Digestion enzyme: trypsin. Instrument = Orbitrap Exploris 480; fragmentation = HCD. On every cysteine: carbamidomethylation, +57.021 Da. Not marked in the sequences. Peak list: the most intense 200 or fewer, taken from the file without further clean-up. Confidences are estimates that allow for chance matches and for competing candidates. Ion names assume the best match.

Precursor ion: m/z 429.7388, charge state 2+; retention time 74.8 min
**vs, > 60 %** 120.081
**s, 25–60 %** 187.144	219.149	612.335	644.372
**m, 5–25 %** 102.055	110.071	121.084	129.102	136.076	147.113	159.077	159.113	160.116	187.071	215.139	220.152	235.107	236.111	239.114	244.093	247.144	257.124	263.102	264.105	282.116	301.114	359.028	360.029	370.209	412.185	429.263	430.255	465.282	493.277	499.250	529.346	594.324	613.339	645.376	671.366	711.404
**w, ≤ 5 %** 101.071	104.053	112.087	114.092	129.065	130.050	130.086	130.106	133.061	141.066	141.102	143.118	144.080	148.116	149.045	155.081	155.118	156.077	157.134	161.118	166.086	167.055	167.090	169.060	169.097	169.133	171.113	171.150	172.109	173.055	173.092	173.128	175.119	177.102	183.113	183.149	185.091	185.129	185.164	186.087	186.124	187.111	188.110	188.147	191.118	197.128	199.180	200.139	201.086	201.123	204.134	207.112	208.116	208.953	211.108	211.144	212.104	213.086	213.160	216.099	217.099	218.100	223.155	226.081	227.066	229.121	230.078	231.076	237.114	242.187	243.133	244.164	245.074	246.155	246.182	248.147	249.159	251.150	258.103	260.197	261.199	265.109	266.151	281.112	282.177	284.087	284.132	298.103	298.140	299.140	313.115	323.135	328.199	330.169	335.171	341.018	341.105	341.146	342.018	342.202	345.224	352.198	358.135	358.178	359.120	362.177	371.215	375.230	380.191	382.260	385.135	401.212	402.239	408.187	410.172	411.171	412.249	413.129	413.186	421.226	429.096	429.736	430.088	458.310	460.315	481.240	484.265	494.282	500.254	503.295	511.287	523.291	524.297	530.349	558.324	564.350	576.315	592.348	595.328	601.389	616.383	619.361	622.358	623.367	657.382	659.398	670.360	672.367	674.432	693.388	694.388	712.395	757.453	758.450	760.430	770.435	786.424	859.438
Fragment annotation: 257.124 = y2 | 370.209 = y3 | 499.250 = y4 | 612.335 = y5 | 711.404 = y6 | 247.144 = b2 | 102.055 = y1-H2O | 239.114 = y2-H2O | 352.198 = y3-H2O | 481.240 = y4-H2O | 594.324 = y5-H2O | 693.388 = y6-H2O | 219.149 = a2 | 421.226 = p-NH3(2+) | 185.164 = internal VL-CO | 213.160 = internal VL | 215.139 = internal LE-CO | 223.155 = internal LH-CO | 243.133 = internal LE | 251.150 = internal LH | 342.202 = internal VLE | 380.191 = internal ELH | 493.277 = internal LELH | 110.071 = Imm-H | 120.081 = Imm-F | 121.084 = Imm-F isotope | 220.152 = a2 isotope | 248.147 = b2 isotope | 371.215 = y3 isotope | 494.282 = internal LELH isotope | 500.254 = y4 isotope | 595.328 = y5-H2O isotope | 613.339 = y5 isotope | 694.388 = y6-H2O isotope
Rank 1: FVLELHT
Assignment confidence: very high
PTMs: none | Theoretical neutral mass: 857.4647 Da | Bonds covered: 5 of 6 | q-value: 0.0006 | Order taken from the database: H6-T7